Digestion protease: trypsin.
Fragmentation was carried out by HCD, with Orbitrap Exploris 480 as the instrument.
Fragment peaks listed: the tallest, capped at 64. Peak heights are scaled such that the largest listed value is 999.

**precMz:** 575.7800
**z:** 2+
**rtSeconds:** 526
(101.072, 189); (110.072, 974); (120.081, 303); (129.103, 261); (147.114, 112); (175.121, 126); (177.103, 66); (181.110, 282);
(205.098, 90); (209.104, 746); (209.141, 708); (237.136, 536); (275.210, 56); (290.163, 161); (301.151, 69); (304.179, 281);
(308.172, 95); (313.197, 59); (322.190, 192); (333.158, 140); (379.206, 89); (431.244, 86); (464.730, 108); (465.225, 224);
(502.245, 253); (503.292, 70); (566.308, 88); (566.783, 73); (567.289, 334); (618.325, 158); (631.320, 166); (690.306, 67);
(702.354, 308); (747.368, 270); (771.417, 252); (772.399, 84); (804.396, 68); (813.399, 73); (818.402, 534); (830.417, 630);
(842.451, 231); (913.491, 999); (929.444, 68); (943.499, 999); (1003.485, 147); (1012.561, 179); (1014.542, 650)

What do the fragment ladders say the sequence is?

The neutral mass of the precursor (m/z 575.7800, 2+) is 1149.545 Da.

y series | from C-terminus | start H2O + H+ (19.018):
y1 147.114: +128.096 = K
y 503.292: +356.178 = an unassigned stretch
y 618.325: +115.033 = D
y 747.368: +129.043 = E
y 818.402: +71.034 = A
y 1003.485: +185.083 = tentatively A + N, or G + Q, order unknown
Last y -> MH+ (whole peptide): 147.07 = F

b series | from N-terminus | start H+ (1.007):
b2 205.098: +204.091 = tentatively F + G, order unknown
b3 333.158: +128.060 = Q

Between the cleavages of b 205.098 and y 1003.485, by the precursor mass: 57.02 = G

That gives FGQAED<356.178>K; these steps do not settle the rest.

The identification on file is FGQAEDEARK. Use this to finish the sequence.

EAR accounts for the 356.178 gap (calc. 356.181).
Total: 1149.541 Da calculated, 1149.545 Da from the precursor.

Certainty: 0.99
Fragment assignments: 101.072 immonium Q, 120.081 immonium F, 129.103 y1-H2O, 147.114 y1, 177.103 a2, 205.098 b2, 301.151 y5-NH3++, 333.158 b3, 464.730 y8-H2O++, 465.225 y8-NH3++, 502.245 y9++, 503.292 y4, 566.783 prec-H2O++, 618.325 y5, 747.368 y6, 818.402 y7, 929.444 y8-NH3, 1003.485 y9
Likely co-fragmented peptide: HVAAGGGTPQVR, charge 2, m/z 575.31; its peaks: 175.121 y1, 237.136 b2, 308.172 b3, 771.417 y8, 842.451 y9, 913.491 y10, 1012.561 y11